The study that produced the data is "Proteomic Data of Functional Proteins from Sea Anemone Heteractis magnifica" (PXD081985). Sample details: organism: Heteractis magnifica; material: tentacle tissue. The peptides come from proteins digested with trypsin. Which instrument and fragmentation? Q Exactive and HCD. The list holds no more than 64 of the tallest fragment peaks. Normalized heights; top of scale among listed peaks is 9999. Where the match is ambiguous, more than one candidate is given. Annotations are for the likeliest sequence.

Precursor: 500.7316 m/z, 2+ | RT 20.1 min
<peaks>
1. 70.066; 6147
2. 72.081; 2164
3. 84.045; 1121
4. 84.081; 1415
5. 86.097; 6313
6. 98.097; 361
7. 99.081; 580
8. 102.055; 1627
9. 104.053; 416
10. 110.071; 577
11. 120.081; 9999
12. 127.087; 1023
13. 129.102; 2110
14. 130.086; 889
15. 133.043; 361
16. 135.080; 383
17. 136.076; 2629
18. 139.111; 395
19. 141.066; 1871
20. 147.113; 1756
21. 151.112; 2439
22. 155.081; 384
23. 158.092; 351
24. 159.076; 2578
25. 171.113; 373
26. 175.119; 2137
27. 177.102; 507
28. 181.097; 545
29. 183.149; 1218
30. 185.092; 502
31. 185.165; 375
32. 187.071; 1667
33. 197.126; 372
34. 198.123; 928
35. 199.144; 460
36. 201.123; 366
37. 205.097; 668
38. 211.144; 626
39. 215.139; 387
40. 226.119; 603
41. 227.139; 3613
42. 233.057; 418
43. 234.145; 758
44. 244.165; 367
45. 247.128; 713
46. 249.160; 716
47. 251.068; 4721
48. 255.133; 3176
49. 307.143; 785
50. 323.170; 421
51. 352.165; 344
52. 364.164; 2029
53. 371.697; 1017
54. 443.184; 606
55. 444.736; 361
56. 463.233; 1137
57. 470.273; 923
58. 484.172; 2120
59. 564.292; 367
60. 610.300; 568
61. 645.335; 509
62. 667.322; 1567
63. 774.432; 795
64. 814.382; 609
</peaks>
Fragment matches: 72.081: imm(V); 84.045: imm(E-H2O); 84.081: imm(K-NH3); 102.055: imm(E); 120.081: imm(F); 129.102: y1-H2O; 130.086: y1-NH3; 133.043: imm(C(cam)); 147.113: y1; 159.076: a2; 187.071: b2; 307.143: y2; 352.165: internal FGF; 364.164: y3; 463.233: y4; 610.300: y5; 667.322: y6
Top candidate: GEFGFVGC[Carbamidomethyl]K
Reliability: 99%
Molecular formula: C45H65N11O13S | Monoisotopic mass: 999.4484 Da | Precursor mass error: +0.2 ppm | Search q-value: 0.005 | Neutral mass: 999.449 Da | Residues whose order the peaks leave open: G1-E2